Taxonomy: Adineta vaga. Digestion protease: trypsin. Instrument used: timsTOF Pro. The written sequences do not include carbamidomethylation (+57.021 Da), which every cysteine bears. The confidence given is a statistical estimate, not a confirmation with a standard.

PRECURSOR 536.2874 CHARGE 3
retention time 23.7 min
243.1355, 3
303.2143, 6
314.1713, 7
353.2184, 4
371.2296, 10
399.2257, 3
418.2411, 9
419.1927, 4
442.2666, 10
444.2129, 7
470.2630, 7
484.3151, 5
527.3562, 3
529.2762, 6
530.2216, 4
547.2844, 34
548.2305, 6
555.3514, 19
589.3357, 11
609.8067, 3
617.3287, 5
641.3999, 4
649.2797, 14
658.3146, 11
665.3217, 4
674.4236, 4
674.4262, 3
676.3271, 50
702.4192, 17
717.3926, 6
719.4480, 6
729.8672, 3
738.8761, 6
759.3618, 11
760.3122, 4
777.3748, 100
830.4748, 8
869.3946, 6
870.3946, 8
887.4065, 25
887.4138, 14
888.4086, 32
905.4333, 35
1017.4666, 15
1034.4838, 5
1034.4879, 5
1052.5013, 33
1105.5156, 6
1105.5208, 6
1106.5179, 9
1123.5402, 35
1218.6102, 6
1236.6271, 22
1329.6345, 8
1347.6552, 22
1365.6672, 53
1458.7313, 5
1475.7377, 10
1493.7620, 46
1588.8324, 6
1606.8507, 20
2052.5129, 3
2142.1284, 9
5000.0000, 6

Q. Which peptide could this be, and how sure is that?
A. LKELAFQTEEDRK - confident

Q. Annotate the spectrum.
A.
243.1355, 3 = int EL
303.2143, 6 = y2
314.1713, 7 = int ELA
353.2184, 4 = b3-H2O
371.2296, 10 = b3
399.2257, 3 = n/a
418.2411, 9 = y3
419.1927, 4 = n/a
442.2666, 10 = int KELA
444.2129, 7 = y7-H2O++
470.2630, 7 = n/a
484.3151, 5 = b4
527.3562, 3 = a5
529.2762, 6 = y4-H2O
530.2216, 4 = int EEDR
547.2844, 34 = y4
548.2305, 6 = n/a
555.3514, 19 = b5
589.3357, 11 = n/a
609.8067, 3 = y10-H2O++
617.3287, 5 = n/a
641.3999, 4 = n/a
649.2797, 14 = n/a
658.3146, 11 = y5-H2O
665.3217, 4 = n/a
674.4236, 4 = a6
674.4262, 3 = n/a
676.3271, 50 = y5
702.4192, 17 = b6
717.3926, 6 = n/a
719.4480, 6 = n/a
729.8672, 3 = n/a
738.8761, 6 = y12-NH3++
759.3618, 11 = y6-H2O
760.3122, 4 = n/a
777.3748, 100 = y6
830.4748, 8 = b7
869.3946, 6 = n/a
870.3946, 8 = n/a
887.4065, 25 = n/a
887.4138, 14 = n/a
888.4086, 32 = y7-NH3
905.4333, 35 = y7
1017.4666, 15 = n/a
1034.4838, 5 = n/a
1034.4879, 5 = y8-H2O
1052.5013, 33 = y8
1105.5156, 6 = n/a
1105.5208, 6 = y9-H2O
1106.5179, 9 = y9-NH3
1123.5402, 35 = y9
1218.6102, 6 = y10-H2O
1236.6271, 22 = y10
1329.6345, 8 = n/a
1347.6552, 22 = y11-H2O
1365.6672, 53 = y11
1458.7313, 5 = n/a
1475.7377, 10 = n/a
1493.7620, 46 = y12
1588.8324, 6 = n/a
1606.8507, 20 = precursor
2052.5129, 3 = n/a
2142.1284, 9 = n/a
5000.0000, 6 = n/a

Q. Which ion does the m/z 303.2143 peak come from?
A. m/z 303.2143, ion y2, the last 2 residues (RK), charge 1+.

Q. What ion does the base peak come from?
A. m/z 777.3748 is assigned as y6, that is, the last 6 residues (TEEDRK), charge 1+.